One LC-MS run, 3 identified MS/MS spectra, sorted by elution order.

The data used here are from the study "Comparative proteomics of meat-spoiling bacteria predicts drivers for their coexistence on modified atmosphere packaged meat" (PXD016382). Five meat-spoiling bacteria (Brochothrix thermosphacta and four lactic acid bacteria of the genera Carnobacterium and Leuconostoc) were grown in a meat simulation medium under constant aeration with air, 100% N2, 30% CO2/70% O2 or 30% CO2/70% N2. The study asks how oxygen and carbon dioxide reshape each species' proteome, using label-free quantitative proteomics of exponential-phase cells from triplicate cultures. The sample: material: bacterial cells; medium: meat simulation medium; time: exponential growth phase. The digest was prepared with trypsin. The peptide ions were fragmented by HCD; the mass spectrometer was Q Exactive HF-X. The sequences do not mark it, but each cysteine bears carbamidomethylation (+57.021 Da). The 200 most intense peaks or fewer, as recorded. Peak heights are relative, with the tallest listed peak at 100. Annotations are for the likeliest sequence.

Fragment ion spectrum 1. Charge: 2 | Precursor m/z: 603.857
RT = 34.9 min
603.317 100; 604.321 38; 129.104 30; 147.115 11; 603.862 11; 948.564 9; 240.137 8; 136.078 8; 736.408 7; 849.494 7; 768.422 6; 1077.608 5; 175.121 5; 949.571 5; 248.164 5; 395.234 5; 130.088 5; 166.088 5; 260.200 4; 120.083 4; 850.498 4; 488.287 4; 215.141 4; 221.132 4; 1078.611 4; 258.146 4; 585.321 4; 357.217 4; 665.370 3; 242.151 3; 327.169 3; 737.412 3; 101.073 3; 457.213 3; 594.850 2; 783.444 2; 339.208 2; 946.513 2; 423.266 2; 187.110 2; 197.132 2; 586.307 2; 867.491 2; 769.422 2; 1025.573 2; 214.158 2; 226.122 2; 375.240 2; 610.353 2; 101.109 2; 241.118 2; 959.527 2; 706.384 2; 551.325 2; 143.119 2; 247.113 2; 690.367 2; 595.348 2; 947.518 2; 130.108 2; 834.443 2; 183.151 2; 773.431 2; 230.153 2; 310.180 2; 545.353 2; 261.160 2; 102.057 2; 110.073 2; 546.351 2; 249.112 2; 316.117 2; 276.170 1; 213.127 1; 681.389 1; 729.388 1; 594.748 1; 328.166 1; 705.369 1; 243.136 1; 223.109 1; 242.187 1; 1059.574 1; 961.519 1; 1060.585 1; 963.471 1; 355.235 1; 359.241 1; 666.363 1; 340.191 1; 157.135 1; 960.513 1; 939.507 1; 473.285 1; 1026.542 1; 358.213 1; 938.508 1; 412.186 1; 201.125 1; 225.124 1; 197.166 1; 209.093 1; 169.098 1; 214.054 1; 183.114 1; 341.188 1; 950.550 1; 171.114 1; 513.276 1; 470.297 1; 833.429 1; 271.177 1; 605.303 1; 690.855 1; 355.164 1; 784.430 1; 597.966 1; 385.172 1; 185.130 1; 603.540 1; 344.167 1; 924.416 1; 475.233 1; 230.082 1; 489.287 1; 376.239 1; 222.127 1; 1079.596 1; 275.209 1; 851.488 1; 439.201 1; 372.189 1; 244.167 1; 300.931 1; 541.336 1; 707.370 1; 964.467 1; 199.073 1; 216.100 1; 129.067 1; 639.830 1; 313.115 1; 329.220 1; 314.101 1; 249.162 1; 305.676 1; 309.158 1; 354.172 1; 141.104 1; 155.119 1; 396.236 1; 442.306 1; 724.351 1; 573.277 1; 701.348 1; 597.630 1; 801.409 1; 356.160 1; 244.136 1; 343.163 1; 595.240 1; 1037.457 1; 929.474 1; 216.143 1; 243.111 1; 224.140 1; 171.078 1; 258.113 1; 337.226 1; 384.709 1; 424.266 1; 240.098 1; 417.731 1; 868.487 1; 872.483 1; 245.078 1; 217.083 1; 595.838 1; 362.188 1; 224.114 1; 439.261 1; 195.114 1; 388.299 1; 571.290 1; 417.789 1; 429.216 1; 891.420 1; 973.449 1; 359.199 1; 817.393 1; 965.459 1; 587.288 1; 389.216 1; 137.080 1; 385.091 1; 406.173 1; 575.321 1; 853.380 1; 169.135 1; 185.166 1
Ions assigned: y1 +K at 147.115 | y2 +L at 260.200 | y3 +Y at 423.266 | y5 +GA at 551.325 | y5(2+) at 276.170 | y6 +N at 665.370 | y7 +A at 736.408 | y8 +L at 849.494 | y9 +V at 948.564 | y10 +E at 1077.608 | b2 +KE at 258.146 | b3 +V at 357.217 | b5 +LA at 541.336 | b5(2+) at 271.177 | b8 +NGA at 783.444 | b9 +Y at 946.513 | y1-H2O at 129.104 | y1-NH3 at 130.088 | y2-H2O at 242.187 | b2-H2O at 240.137 | b2-NH3 at 241.118 | b3-H2O at 339.208 | b3-NH3 at 340.191 | b9-NH3 at 929.474 | a1 at 101.109 | a2 at 230.153 | a3 at 329.220 | int. ANG at 243.111 | imm E at 102.057 | imm Y at 136.078 | y1-H2O M+1 at 130.108 | imm Y M+1 at 137.080 | y3 M+1 at 424.266 | y7 M+1 at 737.412 | y8 M+1 at 850.498 | b9 M+1 at 947.518 | y9 M+1 at 949.571 | y10 M+1 at 1078.611
Plausible peptides:
  KEVLANGAYLK as its M+1 isotope [99%]
Modifications: none
Molecular formula: C55H92N14O16
Residues the ladder does not order: G7-A8

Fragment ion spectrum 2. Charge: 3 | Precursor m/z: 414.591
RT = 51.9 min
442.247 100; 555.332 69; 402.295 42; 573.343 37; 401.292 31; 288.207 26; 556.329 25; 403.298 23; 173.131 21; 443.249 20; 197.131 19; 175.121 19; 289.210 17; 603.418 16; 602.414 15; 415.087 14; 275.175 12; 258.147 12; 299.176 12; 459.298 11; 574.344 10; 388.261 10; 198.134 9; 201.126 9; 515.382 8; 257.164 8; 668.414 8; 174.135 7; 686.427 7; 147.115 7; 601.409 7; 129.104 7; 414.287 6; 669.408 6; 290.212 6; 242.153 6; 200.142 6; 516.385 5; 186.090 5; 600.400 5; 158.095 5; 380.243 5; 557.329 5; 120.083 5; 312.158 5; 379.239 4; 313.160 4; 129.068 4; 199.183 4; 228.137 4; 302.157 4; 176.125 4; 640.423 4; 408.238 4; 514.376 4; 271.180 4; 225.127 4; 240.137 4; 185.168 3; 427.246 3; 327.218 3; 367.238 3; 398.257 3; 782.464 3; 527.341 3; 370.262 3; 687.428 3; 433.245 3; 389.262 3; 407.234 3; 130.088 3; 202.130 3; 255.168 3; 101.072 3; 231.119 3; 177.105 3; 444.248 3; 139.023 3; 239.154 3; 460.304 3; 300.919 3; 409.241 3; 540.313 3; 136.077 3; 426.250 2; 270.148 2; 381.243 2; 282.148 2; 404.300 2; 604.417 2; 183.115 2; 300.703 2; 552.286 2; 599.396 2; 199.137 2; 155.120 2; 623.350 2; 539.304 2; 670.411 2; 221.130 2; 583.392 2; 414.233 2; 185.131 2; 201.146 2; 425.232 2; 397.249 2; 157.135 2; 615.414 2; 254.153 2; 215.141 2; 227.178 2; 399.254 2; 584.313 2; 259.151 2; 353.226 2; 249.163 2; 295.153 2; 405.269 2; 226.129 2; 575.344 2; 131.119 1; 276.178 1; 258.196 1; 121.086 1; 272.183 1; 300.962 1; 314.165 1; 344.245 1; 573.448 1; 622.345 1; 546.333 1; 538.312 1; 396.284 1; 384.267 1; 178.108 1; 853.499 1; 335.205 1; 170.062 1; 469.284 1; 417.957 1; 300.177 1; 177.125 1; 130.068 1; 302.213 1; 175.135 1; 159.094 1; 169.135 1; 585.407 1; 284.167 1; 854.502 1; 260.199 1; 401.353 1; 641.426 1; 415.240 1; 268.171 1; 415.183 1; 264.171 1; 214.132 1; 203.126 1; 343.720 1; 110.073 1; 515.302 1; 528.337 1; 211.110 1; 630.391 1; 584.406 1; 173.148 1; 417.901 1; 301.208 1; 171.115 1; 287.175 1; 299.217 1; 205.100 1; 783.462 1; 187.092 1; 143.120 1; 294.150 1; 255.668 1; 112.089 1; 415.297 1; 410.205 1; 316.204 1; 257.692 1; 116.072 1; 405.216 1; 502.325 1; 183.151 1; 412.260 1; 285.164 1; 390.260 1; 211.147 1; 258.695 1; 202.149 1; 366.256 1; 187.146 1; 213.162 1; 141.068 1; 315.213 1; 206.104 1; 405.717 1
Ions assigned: y1 +K at 147.115 | y2 +Q at 275.175 | y3 +L at 388.261 | y4 +A at 459.298 | y5 +N at 573.343 | y5(2+) at 287.175 | y6 +L at 686.427 | y6(2+) at 343.720 | b2 +RG at 214.132 | b3 +L at 327.218 | b4 +D at 442.247 | b5 +I at 555.332 | b6 +L at 668.414 | b7 +N at 782.464 | b8 +A at 853.499 | y1-H2O at 129.104 | y1-NH3 at 130.088 | y2-H2O at 257.164 | y2-NH3 at 258.147 | y6-NH3 at 669.408 | y6-NH3(2+) at 335.205 | a5 at 527.341 | a6 at 640.423 | int. LNA at 299.176 | int. ILNA at 412.260 | imm Q at 101.072 | imm R-NH3 at 112.089 | y2-NH3 M+1 at 259.151 | y2 M+1 at 276.178 | int. LNA M+1 at 300.177 | y3 M+1 at 389.262 | b4 M+1 at 443.249 | b4 M+2 at 444.248 | y4 M+1 at 460.304 | y5 M+1 at 574.344 | y5 M+2 at 575.344 | a6 M+1 at 641.426 | y6-NH3 M+1 at 670.411 | y6 M+1 at 687.428 | b7 M+1 at 783.462 | b8 M+1 at 854.502
Plausible peptides:
  RGLDILNALQK as its M+1 isotope [99%]
Modifications: none
Molecular formula: C54H97N17O16
Residues the ladder does not order: R1-G2

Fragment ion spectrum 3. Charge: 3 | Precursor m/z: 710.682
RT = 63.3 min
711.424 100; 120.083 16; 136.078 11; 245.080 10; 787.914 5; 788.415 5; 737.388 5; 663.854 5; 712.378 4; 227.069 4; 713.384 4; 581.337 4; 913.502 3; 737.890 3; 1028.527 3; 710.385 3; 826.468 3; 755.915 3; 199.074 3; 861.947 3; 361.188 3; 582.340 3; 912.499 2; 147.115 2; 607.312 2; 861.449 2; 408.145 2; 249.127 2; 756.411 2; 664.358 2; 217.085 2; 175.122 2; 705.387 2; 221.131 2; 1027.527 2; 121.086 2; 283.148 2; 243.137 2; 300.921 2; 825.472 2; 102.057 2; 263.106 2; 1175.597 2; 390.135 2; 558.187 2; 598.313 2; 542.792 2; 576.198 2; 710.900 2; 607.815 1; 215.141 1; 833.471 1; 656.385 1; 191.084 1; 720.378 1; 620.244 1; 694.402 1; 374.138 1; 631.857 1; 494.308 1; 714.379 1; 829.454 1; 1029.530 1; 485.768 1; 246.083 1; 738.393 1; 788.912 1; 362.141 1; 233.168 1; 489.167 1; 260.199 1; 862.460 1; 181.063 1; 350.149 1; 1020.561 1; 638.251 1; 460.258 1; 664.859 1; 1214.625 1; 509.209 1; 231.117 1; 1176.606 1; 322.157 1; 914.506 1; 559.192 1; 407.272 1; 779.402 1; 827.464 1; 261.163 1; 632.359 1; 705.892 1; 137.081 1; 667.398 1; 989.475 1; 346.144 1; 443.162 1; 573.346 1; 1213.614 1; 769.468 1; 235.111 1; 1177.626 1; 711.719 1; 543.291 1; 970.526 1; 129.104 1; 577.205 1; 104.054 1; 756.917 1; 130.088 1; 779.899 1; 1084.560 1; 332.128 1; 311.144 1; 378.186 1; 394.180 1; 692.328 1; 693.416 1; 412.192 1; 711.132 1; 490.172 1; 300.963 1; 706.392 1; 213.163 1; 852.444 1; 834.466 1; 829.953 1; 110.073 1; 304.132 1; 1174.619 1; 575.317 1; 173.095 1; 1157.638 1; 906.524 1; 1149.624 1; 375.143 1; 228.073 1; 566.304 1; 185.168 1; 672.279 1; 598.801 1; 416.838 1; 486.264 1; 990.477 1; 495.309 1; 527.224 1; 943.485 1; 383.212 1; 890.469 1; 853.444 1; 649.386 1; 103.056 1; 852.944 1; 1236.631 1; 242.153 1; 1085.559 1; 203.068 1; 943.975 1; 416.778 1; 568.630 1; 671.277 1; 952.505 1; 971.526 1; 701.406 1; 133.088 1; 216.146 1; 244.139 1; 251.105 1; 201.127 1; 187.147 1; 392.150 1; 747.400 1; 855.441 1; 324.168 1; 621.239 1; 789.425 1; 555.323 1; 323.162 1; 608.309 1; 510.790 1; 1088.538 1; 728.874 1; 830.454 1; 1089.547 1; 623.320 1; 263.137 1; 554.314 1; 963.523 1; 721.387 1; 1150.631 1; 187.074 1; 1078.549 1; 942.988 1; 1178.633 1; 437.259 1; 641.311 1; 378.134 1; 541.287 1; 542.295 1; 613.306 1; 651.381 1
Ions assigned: y1 +R at 175.122 | y3 +GE at 361.188 | y4 +V at 460.258 | y5 +L at 573.346 | y6 +M(ox) at 720.378 | y7 +L at 833.471 | y8 +H at 970.526 | y8(2+) at 485.768 | y9(2+) +N at 542.792 | y10 +E at 1213.614 | y10(2+) at 607.312 | y11(2+) +I at 663.854 | y12(2+) +F at 737.388 | y13(2+) +T at 787.914 | y14(2+) +F at 861.449 | y15(2+) +Y at 942.988 | b2 +ED at 245.080 | b3 +Y at 408.145 | y6-CH4SO at 656.385 | y7-CH4SO at 769.468 | y8-CH4SO at 906.524 | y9-CH4SO(2+) at 510.790 | y10-CH4SO at 1149.624 | y10-NH3(2+) at 598.801 | y11-CH4SO(2+) at 631.857 | y12-CH4SO(2+) at 705.387 | y12-NH3(2+) at 728.874 | y13-CH4SO(2+) at 755.915 | y13-NH3(2+) at 779.402 | y14-CH4SO(2+) at 829.454 | y14-H2O(2+) at 852.444 | b2-H2O at 227.069 | b3-H2O at 390.135 | b5-H2O at 638.251 | a1 at 102.057 | a2 at 217.085 | int. LV-CO at 185.168 | int. GE at 187.074 | int. LV at 213.163 | int. IE-CO at 215.141 | int. FT-CO at 221.131 | int. FT-H2O at 231.117 | int. FI-CO at 233.168 | int. IE at 243.137 | int. FT at 249.127 | int. FI at 261.163 | int. YF-CO at 283.148 | int. YF at 311.144 | int. YFT-H2O at 394.180 | int. YFT at 412.192 | int. DYFT at 527.224 | imm M at 104.054 | imm H at 110.073 | imm F at 120.083 | imm Y at 136.078 | imm F M+1 at 121.086 | imm Y M+1 at 137.081 | int. IE-CO M+1 at 216.146 | b2-H2O M+1 at 228.073 | int. IE M+1 at 244.139 | b2 M+1 at 246.083 | y9(2+) M+1 at 543.291 | y10(2+) M+1 at 607.815 | y11-CH4SO(2+) M+1 at 632.359 | y11(2+) M+1 at 664.358 | y11(2+) M+2 at 664.859 | y12-CH4SO(2+) M+1 at 705.892 | y12-CH4SO(2+) M+2 at 706.392 | y6 M+1 at 721.387 | y12(2+) M+1 at 737.890 | y12(2+) M+2 at 738.393 | y13-CH4SO(2+) M+1 at 756.411 | y13-CH4SO(2+) M+2 at 756.917 | y13-NH3(2+) M+1 at 779.899 | y13(2+) M+1 at 788.415 | y13(2+) M+2 at 788.912 | y14-CH4SO(2+) M+1 at 829.953 | y14-CH4SO(2+) M+2 at 830.454 | y14-H2O(2+) M+1 at 852.944 | y14-H2O(2+) M+2 at 853.444 | y14(2+) M+1 at 861.947 | y15(2+) M+1 at 943.485 | y8 M+1 at 971.526 | y10-CH4SO M+1 at 1150.631 | y10 M+1 at 1214.625
Plausible peptides:
  EDYFTFIENHLM(ox)LVGER as its M+1 isotope [99%]
Modifications: oxidation on M12
Molecular formula: C96H141N23O30S
Residues the ladder does not order: E1-D2, G15-E16